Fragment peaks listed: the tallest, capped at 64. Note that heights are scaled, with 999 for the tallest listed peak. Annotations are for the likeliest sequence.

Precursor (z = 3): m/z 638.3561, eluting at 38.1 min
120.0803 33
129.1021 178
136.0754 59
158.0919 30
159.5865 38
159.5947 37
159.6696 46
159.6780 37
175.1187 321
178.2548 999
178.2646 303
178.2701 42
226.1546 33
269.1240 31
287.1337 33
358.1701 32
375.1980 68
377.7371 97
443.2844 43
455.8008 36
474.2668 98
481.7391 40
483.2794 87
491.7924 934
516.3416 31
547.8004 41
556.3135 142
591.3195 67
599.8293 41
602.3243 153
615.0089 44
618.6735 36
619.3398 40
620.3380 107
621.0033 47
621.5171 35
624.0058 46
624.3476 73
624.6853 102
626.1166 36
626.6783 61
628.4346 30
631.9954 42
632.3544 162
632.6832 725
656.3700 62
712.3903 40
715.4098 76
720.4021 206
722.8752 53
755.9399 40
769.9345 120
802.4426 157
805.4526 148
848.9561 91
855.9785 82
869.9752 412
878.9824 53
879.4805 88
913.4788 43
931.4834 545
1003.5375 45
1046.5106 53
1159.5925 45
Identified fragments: 158.09 = y1-NH3, 175.12 = y1, 287.13 = y2-NH3, 358.17 = y3-NH3, 375.20 = y3, 377.74 = b6^2, 474.27 = y4, 483.28 = b8-NH3^2, 491.79 = b8^2, 547.80 = b9-NH3^2, 556.31 = b9^2, 591.32 = b10-NH3^2, 599.83 = b10^2, 602.32 = y5, 632.35 = prec-H2O^3, 632.68 = prec-NH3^3, 656.37 = b11^2, 715.41 = y6, 720.40 = b12^2, 722.88 = y12^2, 769.93 = b13^2, 802.44 = y7, 805.45 = b14^2, 848.96 = y14-NH3^2, 869.98 = b15^2, 913.48 = y8-H2O, 931.48 = y8, 1046.51 = y9, 1159.59 = y10
Proposed sequence: AKLRRELDESLQVAER 99%
Modified residues: none | Calculated monoisotopic mass: 1912.0490 Da | Precursor error: -1.3 ppm | Bond coverage: 11 of 15 | Taxon: Homo sapiens | Observed mass: 1912.046 Da

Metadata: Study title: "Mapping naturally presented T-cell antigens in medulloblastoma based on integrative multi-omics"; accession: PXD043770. In terms of species, the sample is from Homo sapiens. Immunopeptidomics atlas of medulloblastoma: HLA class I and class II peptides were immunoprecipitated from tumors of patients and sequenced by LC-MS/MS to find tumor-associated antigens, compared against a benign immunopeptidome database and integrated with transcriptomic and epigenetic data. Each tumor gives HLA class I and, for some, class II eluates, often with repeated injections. Experimental condition: material: brain tumor tissue; clinical group: medulloblastoma; extract: HLA class II immunoprecipitation (Tü39 and L243). No protease step here; the peptides were measured undigested. Tandem mass spectra were obtained on Orbitrap Fusion Lumos by means of HCD fragmentation.